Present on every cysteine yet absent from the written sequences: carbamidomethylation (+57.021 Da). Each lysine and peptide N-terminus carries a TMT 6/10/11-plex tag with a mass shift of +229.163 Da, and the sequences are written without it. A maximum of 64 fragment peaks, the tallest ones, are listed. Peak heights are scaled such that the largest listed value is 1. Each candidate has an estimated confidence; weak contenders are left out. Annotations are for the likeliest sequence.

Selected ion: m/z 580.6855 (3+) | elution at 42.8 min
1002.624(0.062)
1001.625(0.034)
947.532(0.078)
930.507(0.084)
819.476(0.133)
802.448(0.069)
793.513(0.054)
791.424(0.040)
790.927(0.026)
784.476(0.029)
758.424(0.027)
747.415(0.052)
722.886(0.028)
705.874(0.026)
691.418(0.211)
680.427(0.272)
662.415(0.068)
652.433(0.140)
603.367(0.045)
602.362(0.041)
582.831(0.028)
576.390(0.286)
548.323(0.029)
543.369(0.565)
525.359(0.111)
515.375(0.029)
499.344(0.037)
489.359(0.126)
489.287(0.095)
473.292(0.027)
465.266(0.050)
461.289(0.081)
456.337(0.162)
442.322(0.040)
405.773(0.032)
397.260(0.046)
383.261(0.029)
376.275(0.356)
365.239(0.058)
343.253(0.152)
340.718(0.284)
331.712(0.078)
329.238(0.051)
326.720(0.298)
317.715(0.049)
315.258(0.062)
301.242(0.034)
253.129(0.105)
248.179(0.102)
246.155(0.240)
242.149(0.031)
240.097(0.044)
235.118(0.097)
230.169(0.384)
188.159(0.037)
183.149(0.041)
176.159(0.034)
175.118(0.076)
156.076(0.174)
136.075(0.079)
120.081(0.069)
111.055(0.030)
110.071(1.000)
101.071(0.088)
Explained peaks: 101.071 immonium Q, 110.071 immonium H, 230.169 tag ion, 242.149 internal LQ, 315.258 a1, 331.712 b4-18(2+), 340.718 b4(2+), 343.253 b1, 376.275 y1, 397.260 b5(2+), 456.337 b2, 461.289 b6(2+), 465.266 y6-18(2+), 489.359 y2, 515.375 a3, 525.359 b3-18, 543.369 b3, 576.390 y3, 582.831 b8(2+), 652.433 a4, 662.415 b4-18, 680.427 b4, 691.418 y4, 793.513 b5, 802.448 y5-17, 819.476 y5, 930.507 y6-17, 947.532 y6
Ranking:
- ILSHLQQDSLK (confident, 99%)
Modified residues: only the fixed ones
Elemental formula: C72[13C]8H136N18[15N]2O22
Explained intensity: 68%
Neutral mass: 1739.035 Da

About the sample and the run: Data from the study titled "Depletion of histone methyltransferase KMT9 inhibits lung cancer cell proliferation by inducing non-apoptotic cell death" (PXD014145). Source species: Homo sapiens. The sample: strain: A549; material: cells; time: 3 days after transfection; medium: DMEM with 10% fetal calf serum; mixed conditions: siControl and siKMT9alpha knock-down, 4 replicates each. For digestion, trypsin was used. Spectra were recorded on Q Exactive using HCD fragmentation.